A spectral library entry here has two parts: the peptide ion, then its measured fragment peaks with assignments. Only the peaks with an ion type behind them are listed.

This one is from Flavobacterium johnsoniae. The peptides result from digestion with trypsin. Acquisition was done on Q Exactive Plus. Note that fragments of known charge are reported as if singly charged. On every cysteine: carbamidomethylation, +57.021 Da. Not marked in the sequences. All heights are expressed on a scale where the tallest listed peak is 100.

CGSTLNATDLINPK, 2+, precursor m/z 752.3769
(129.102, 34%) = y1-H2O
(130.087, 9%) = y1-NH3
(133.043, 19%) = a1
(147.113, 24%) = y1
(190.066, 4%) = a2
(218.060, 44%) = b2
(226.154, 9%) = y2-H2O
(244.166, 49%) = y2
(287.081, 16%) = b3-H2O
(305.091, 34%) = b3
(341.183, 12%) = y3-NH3
(358.209, 48%) = y3
(388.129, 26%) = b4-H2O
(471.293, 11%) = y4
(501.212, 11%) = b5-H2O
(584.376, 9%) = y5
(699.404, 17%) = y6
(800.454, 38%) = y7
(871.488, 49%) = y8
(968.507, 11%) = y9-NH3
(985.536, 100%) = y9
(1098.620, 26%) = y10
(1199.658, 15%) = y11
(1286.688, 7%) = y12
Confidence: confident